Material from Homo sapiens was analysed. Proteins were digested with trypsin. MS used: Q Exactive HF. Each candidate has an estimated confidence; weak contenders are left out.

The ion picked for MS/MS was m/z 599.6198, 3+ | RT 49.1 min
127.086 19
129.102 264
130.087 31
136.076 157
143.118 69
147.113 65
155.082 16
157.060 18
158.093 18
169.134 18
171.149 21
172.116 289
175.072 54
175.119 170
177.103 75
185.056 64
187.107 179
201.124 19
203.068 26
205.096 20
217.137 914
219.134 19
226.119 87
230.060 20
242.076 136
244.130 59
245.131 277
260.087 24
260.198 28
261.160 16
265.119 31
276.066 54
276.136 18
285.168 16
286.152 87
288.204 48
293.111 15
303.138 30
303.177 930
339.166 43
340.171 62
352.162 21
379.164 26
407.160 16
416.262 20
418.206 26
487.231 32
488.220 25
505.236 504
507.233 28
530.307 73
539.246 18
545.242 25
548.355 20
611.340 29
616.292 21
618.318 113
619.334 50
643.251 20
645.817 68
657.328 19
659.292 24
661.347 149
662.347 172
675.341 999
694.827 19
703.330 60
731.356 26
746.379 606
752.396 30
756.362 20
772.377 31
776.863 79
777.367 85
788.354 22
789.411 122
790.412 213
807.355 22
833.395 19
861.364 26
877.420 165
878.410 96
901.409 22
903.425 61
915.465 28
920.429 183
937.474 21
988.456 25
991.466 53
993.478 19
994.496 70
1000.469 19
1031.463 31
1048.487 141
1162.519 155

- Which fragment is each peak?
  {"175.119": "y1", "303.177": "y2", "418.206": "y3", "505.236": "y4", "618.318": "y5", "675.341": "y6", "746.379": "y7", "877.420": "y8", "991.466": "y9", "1048.487": "y10", "1162.519": "y11", "645.817": "y12++", "703.330": "y13++", "776.863": "y14++", "833.395": "y15++", "245.131": "b2", "507.233": "b4", "920.429": "b8", "158.093": "y1-NH3", "285.168": "y2-H2O", "286.152": "y2-NH3", "487.231": "y4-H2O", "657.328": "y6-H2O", "1031.463": "y10-NH3", "731.356": "b6-H2O", "217.137": "a2", "201.124": "internal-IS", "244.130": "internal-DK", "261.160": "internal-LF", "777.367": "y14++ M+1"}

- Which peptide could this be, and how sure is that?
  MLFDKNGNMAGISDQR
Estimated probability: 99%
Likely also present: DSGFQMNQLR, 2+, precursor 598.28. Ions: b2 203.068, b3 260.087, y2 288.204, y3 416.262, y4 530.307, y5 661.347